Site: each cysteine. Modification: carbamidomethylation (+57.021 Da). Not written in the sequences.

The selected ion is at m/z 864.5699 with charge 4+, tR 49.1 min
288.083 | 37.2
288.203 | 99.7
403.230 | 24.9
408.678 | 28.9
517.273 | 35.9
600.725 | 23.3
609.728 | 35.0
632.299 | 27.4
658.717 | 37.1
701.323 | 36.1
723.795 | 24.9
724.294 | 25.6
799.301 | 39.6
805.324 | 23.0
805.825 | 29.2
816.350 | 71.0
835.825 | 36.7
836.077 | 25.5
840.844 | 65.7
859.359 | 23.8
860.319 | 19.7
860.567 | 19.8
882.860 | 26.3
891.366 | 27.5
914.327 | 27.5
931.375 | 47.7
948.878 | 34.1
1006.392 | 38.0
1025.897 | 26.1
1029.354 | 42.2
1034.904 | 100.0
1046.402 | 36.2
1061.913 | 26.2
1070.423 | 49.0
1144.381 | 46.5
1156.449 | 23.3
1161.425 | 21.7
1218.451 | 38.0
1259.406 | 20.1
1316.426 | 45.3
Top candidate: DIESHYNKDNDDYATDDGAGDDDDS(+79.97)DNDLR
Confidence: 0.99
Mods: phosphorylation on S25 | Chemical formula: C133H192N39O68P | Error: +0.1 ppm | Share of listed intensity explained: 94% | Cleavages seen: 18 of 29 | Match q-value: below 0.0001 | Protein match: Monosaccharide-sensing protein 1 (MSSP1, Q96290) | Species: Arabidopsis thaliana | Observed mass: 3454.250 Da | Order not fixed by the main ion series: D1-N7, K8-D12, L29-R30
What each peak is: 1034.904 [b18(2+)]; 288.203 [y2]; 816.350 [y7-H3PO4]; 840.844 [b14(2+)]; 1070.423 [b19(2+)]; 931.375 [y8-H3PO4]; 1144.381 [y9]; 1316.426 [y11]; 1029.354 [y8]; 799.301 [y6]; 1006.392 [b17(2+)]; 1218.451 [y11-H3PO4]; 288.083 [int(DDG)]; 658.717 [y11(2+)]; 1046.402 [y9-H3PO4]; 701.323 [y6-H3PO4]; 517.273 [y4]; 609.728 [y11-H3PO4(2+)]; 948.878 [b16(2+)]; 805.825 [b13(2+) 13C]; 408.678 [y7-H3PO4(2+)]; 891.366 [b15(2+)]; 914.327 [y7]; 632.299 [y5]; 882.860 [b15-NH3(2+)]; 1061.913 [b19-NH3(2+)]; 1025.897 [b18-H2O(2+)]; 724.294 [b12(2+) 13C]; 403.230 [y3]; 723.795 [b12(2+)]; 859.359 [b7]; 1156.449 [b21(2+)]; 805.324 [b13(2+)]; 1161.425 [y10-H3PO4]; 1259.406 [y10]; 860.567 [parent-NH3(4+) 13C]; 860.319 [parent-NH3(4+)]

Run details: The sample was obtained from Arabidopsis thaliana. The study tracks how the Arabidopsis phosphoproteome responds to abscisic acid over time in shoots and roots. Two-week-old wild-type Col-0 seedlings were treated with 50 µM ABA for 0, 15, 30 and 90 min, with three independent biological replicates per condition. Sample conditions: strain: Col-0; genotype: wild type; material: root; treatment: abscisic acid (ABA); dose: 50 µM; time: 0 min; extract: phosphopeptide enrichment (HAMMOC). Enzyme used for proteolysis: trypsin. Instrument: Q Exactive; fragmentation: HCD.